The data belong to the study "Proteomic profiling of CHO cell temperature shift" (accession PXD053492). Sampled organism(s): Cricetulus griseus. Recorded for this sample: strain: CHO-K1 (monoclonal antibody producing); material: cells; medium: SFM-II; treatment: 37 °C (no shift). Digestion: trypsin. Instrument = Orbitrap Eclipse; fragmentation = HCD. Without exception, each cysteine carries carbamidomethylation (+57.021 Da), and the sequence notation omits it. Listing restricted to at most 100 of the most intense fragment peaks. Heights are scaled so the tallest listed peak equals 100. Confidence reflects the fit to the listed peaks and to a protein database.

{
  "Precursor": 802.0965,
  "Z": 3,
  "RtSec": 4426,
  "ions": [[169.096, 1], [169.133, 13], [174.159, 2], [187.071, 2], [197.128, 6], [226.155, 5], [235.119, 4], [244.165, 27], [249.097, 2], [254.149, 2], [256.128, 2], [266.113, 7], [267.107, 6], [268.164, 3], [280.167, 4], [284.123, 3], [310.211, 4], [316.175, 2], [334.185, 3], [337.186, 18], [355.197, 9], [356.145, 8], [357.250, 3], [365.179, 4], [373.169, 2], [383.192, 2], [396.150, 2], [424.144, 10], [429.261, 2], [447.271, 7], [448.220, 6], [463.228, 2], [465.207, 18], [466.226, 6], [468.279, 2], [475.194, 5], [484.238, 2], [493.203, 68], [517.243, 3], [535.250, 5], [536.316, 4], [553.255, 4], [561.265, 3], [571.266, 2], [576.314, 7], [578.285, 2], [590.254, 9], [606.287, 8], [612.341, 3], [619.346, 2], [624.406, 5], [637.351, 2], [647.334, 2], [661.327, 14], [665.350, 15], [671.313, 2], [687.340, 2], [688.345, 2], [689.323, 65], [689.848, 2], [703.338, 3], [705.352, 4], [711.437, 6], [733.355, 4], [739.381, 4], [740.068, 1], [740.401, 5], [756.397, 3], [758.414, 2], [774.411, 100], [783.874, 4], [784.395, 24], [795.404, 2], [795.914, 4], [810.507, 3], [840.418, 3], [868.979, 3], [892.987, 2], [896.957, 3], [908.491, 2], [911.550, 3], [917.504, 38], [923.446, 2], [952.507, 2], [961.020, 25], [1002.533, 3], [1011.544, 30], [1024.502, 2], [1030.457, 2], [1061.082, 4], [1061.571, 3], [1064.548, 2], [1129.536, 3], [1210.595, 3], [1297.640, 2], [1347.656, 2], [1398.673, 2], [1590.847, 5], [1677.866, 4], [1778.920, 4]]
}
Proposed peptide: EGPVTSPPLRDSEQTVSPAVIPK [very high, 99%]
Modified residues: none; Monoisotopic mass: 2403.2646 Da; Mass error: +1.3 ppm; Bond coverage: 12 of 22; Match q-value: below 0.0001; Order taken from the database: E1-G2, P8-Q14, P18-V20, P22-K23
Explained peaks:
mz,ion
917.50,y17 2+
1011.54,y19 2+
244.17,y2
961.02,y18 2+
355.20,a4
576.31,y11-NH3 2+
447.27,y9-H2O 2+
266.11,b3-H2O
711.44,y7
466.23,b5-H2O
226.16,y2-H2O
624.41,y6
310.21,VIP internal
553.26,b6-H2O
365.18,b4-H2O
1061.08,y20 2+
357.25,y3
284.12,b3
268.16,PAV internal
911.55,y9
1002.53,y19-H2O 2+
868.98,y16 2+
810.51,y8
908.49,y17-H2O 2+
484.24,b5
383.19,b4
619.35,y12-H2O 2+
254.15,GPV internal
952.51,y18-NH3 2+
256.13,a3
187.07,b2
1347.66,b13-H2O
571.27,b6
740.07,y21 3+